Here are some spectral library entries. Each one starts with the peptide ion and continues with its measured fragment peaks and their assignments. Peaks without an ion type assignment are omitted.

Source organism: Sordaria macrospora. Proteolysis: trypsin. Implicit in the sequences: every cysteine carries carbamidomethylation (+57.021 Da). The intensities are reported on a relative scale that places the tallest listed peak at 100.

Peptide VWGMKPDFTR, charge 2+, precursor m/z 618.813
159.091 | 10 [W immonium]
175.118 | 8 [y1]
244.108 | 8 [internal-WG]
258.160 | 22 [a2]
260.142 | 5 [internal-MK]
286.154 | 13 [b2]
343.176 | 27 [b3]
375.148 | 3 [internal-WGM]
382.209 | 5 [y6^2+]
423.234 | 23 [y3]
474.215 | 2 [b4]
476.239 | 12 [y8^2+]
538.258 | 2 [y4]
560.762 | 3 [y9-17^2+]
569.278 | 37 [y9^2+]
635.314 | 82 [y5]
763.407 | 21 [y6]
814.389 | 2 [b7]
894.449 | 14 [y7]
934.438 | 3 [y8-17]
951.470 | 100 [y8]
1137.539 | 6 [y9]
Confidence in the match: very high

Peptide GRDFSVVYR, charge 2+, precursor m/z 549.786
112.087 | 14 [R-17 immonium]
120.081 | 30 [F immonium]
136.076 | 43 [Y immonium]
158.092 | 22 [y1-17]
175.119 | 100 [y1]
197.104 | 29 [b2-17]
214.129 | 16 [b2]
312.130 | 16 [b3-17]
321.155 | 37 [y2-17]
329.156 | 23 [b3]
338.182 | 14 [y2]
437.252 | 23 [y3]
512.766 | 16 [y8-17^2+]
563.251 | 6 [b5]
623.351 | 45 [y5]
634.330 | 8 [a6]
662.328 | 50 [b6]
733.397 | 28 [a7]
761.393 | 53 [b7]
770.422 | 50 [y6]
885.442 | 72 [y7]
896.456 | 34 [a8]
924.453 | 22 [b8]
Confidence in the match: very high

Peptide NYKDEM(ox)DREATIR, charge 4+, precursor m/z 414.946
136.076 | 74 [Y immonium]
158.092 | 6 [y1-17]
175.119 | 40 [y1]
250.118 | 15 [a2]
288.202 | 58 [y2]
389.251 | 45 [y3]
460.286 | 12 [y4]
460.556 | 13 [y11^3+]
472.252 | 16 [y8-64^2+]
504.247 | 7 [y8^2+]
568.771 | 15 [y9^2+]
571.321 | 6 [y5-18]
589.327 | 9 [y5]
658.333 | 8 [y11-64^2+]
690.328 | 7 [y11^2+]
745.433 | 28 [y6]
842.445 | 22 [y7-18]
860.458 | 66 [y7]
1072.537 | 27 [y9-64]
1118.524 | 15 [y9-18]
1187.562 | 100 [y10-64]
1251.564 | 74 [y10]
1362.625 | 28 [y11-17]
Confidence in the match: very high

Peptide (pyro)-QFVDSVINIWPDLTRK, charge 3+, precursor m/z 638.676
159.092 | 16 [W immonium]
159.113 | 2 [internal-SV-28]
169.097 | 2 [internal-SV-18]
187.108 | 6 [internal-SV]
200.139 | 4 [internal-IN-28]
203.066 | 6 [internal-DS]
215.102 | 9 [internal-VD]
228.134 | 19 [internal-IN]
231.113 | 11 [a2]
259.107 | 4 [b2]
282.180 | 2 [internal-SVI-18]
284.124 | 19 [internal-VDS-18]
300.192 | 1 [internal-SVI]
302.134 | 12 [internal-VDS]
327.202 | 6 [internal-VIN]
330.182 | 7 [a3]
341.218 | 8 [internal-INI]
358.175 | 10 [b3]
365.216 | 5 [y6^2+]
440.287 | 1 [internal-VINI]
449.741 | 2 [y7-17^2+]
458.255 | 2 [y7^2+]
473.201 | 5 [b4]
517.344 | 14 [y4]
542.223 | 8 [b5-18]
560.236 | 3 [b5]
571.821 | 2 [y9^2+]
583.319 | 1 [internal-PDLTR]
628.358 | 7 [y10^2+]
632.370 | 5 [y5]
641.292 | 2 [b6-18]
711.414 | 3 [y6-18]
721.411 | 3 [y12^2+]
729.424 | 100 [y6]
778.918 | 5 [y13^2+]
897.490 | 1 [y7-18]
898.468 | 2 [y7-17]
915.504 | 77 [y7]
1028.591 | 17 [y8]
1142.629 | 34 [y9]
1255.701 | 7 [y10]
Confidence in the match: very high

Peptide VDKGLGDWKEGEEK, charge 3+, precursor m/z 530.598
129.102 | 100 [y1-18]
130.087 | 13 [y1-17]
143.118 | 13 [internal-GL-28]
147.113 | 18 [y1]
159.092 | 24 [W immonium]
171.112 | 7 [internal-GL]
187.071 | 3 [internal-EG]
187.107 | 13 [a2]
215.102 | 10 [b2]
244.129 | 17 [internal-DK]
258.145 | 20 [y2-18]
276.155 | 22 [y2]
315.179 | 4 [internal-WK]
343.159 | 4 [internal-GLGD]
444.707 | 3 [y7-17^2+]
453.220 | 22 [y7^2+]
462.219 | 18 [y4]
513.302 | 5 [b5]
539.244 | 3 [y9^2+]
573.253 | 18 [y5-18]
591.262 | 53 [y5]
624.297 | 21 [y11^2+]
667.337 | 3 [b7-18]
685.353 | 20 [b7]
688.344 | 13 [y12^2+]
701.342 | 4 [y6-18]
719.357 | 25 [y6]
887.417 | 3 [y7-18]
905.441 | 13 [y7]
1077.481 | 23 [y9]
1247.578 | 11 [y11]
1490.720 | 27 [y13]
Confidence in the match: very high

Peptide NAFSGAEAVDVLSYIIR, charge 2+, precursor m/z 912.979
136.076 | 8 [Y immonium]
158.092 | 28 [a2]
175.119 | 19 [y1]
186.087 | 44 [b2]
201.087 | 4 [internal-AE]
216.097 | 4 [internal-SGA]
235.107 | 5 [internal-FS]
288.201 | 13 [y2]
315.145 | 7 [b3-18]
316.129 | 14 [b3-17]
333.155 | 68 [b3]
363.166 | 3 [internal-AFSG]
401.288 | 12 [y3]
420.187 | 4 [b4]
460.182 | 6 [b5-17]
531.218 | 9 [b6-17]
548.247 | 11 [b6]
564.350 | 10 [y4]
651.383 | 41 [y5]
659.277 | 3 [b7-18]
731.294 | 4 [b8-17]
748.326 | 8 [b8]
764.471 | 42 [y6]
863.533 | 57 [y7]
978.560 | 100 [y8]
1077.628 | 68 [y9]
1148.665 | 84 [y10]
1277.708 | 63 [y11]
1348.736 | 6 [y12]
1405.766 | 57 [y13]
1406.769 | 70 [y13 iso1]
1475.773 | 11 [y14-17]
Confidence in the match: very high